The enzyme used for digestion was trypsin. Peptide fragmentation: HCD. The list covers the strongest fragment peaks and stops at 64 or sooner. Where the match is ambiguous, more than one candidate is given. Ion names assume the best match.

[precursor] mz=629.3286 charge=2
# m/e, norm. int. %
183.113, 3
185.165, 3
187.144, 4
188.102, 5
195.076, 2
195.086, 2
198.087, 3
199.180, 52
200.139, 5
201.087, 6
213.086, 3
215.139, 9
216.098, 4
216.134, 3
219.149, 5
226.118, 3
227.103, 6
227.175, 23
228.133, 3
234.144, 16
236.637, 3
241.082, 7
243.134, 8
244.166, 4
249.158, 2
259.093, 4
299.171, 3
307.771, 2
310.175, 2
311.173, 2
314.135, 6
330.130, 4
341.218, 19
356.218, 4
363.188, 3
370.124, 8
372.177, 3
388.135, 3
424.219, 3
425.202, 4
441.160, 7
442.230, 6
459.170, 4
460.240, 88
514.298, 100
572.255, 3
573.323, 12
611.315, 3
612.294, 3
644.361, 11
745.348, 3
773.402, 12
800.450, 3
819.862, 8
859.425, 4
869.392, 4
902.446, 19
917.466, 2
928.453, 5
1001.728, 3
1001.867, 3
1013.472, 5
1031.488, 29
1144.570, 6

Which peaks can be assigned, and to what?
234.144 = y2 | 363.188 = y3 | 460.240 = y4 | 573.323 = y5 | 644.361 = y6 | 773.402 = y7 | 902.446 = y8 | 1031.488 = y9 | 1144.570 = y10 | 227.175 = b2 | 356.218 = b3 | 216.134 = y2-H2O | 442.230 = y4-H2O | 1013.472 = y9-H2O | 199.180 = a2 | 201.087 = internal-EA | 215.139 = internal-LE-CO | 227.103 = internal-PE | 241.082 = internal-EE-H2O | 243.134 = internal-LE | 259.093 = internal-EE | 314.135 = internal-PES | 330.130 = internal-EEA | 370.124 = internal-EEE-H2O | 372.177 = internal-LEE | 388.135 = internal-EEE | 459.170 = internal-EEEA

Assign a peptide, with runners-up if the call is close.
LLEEEALPESK 0.90

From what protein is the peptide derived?
Nitroreductase family protein (CT1150, Q8KDA4), residues 149 to 159.